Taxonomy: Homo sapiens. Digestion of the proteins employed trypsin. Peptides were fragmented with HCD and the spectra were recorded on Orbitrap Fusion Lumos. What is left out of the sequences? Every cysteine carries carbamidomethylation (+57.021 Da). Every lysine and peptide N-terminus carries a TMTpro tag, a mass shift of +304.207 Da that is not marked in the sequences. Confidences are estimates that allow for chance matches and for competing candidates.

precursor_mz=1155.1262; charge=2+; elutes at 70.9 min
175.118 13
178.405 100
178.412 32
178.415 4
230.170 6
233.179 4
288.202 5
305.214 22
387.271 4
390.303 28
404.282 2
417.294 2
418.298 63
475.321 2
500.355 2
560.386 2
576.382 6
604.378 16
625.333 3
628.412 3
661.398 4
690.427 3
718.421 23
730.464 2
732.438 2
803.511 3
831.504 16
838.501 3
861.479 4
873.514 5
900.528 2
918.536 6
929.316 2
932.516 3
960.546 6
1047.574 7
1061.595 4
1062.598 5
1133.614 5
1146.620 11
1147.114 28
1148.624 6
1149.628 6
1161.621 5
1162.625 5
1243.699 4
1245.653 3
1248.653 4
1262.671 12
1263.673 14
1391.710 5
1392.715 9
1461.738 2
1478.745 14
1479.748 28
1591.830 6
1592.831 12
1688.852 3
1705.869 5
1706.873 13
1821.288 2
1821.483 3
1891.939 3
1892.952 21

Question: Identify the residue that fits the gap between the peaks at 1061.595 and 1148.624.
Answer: Subtraction gives 87.029, which matches the residue mass of serine (S) (87.032).

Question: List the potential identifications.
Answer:
- IWNLSENSTSGSTQLVLR - 99%

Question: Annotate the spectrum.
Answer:
175.12: y1
288.20: y2
305.21: intact tag
387.27: y3
390.30: a1
418.30: b1
500.36: y4
576.38: a2
604.38: b2
628.41: y5
690.43: a3
718.42: b3
803.51: a4
831.50: b4
873.51: y8
900.53: b5-H2O
918.54: b5
960.55: y9
1047.57: b6
1061.60: y10
1062.60: y10+i
1146.62: parent-NH3²⁺
1147.11: parent-NH3²⁺+i
1148.62: y11
1149.63: y11+i
1161.62: b7
1162.63: b7+i
1245.65: y12-NH3
1248.65: b8
1262.67: y12
1263.67: y12+i
1391.71: y13
1478.75: y14
1591.83: y15
1592.83: y15+i
1688.85: y16-NH3
1705.87: y16
1891.94: y17

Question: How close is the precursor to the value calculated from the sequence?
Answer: The m/z calculates to 1155.1247, so the error is +1.3 ppm.

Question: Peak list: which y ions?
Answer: y1, y2, y3, y4, y5, y8, y9, y10, y11, y12, y13, y14, y15, y16 and y17.

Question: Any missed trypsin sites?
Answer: Missed cleavages: none.